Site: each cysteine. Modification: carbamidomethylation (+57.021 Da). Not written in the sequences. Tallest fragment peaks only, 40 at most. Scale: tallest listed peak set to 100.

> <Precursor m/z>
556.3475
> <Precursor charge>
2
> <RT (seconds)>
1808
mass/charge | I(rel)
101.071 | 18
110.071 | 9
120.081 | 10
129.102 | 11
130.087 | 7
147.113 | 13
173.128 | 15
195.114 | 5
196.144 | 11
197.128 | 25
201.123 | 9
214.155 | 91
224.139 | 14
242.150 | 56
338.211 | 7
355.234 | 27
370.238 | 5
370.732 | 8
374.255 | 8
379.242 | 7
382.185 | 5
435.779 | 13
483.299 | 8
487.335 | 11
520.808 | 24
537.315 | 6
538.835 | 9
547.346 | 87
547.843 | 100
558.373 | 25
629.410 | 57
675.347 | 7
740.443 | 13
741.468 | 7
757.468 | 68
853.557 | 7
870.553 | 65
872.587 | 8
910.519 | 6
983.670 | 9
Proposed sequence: QLLQAALRAK
Confidence in the match: very high, 99%
Alternative assignments: none close
Modifications: none | Elemental formula: C49H90N16O13 | Theoretical neutral mass: 1110.6873 Da | Mass error: -6.2 ppm | Protein's organism: Homo sapiens | Residues the ladder does not order: Q1-L2, R8-A9
Annotation: 101.071 a1 | 129.102 y1-H2O | 130.087 y1-NH3 | 147.113 y1 | 201.123 y2-NH3 | 214.155 a2 | 224.139 b2-H2O | 242.150 b2 | 338.211 b3-NH3 | 355.234 b3 | 374.255 y3 | 379.242 y7 2+ | 435.779 y8 2+ | 487.335 y4 | 547.346 precursor-H2O 2+ | 547.843 precursor-NH3 2+ | 558.373 y5 | 629.410 y6 | 740.443 y7-NH3 | 757.468 y7 | 870.553 y8

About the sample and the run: The sample was prepared from Homo sapiens. The proteins had been digested by trypsin. The spectra were recorded with HCD fragmentation.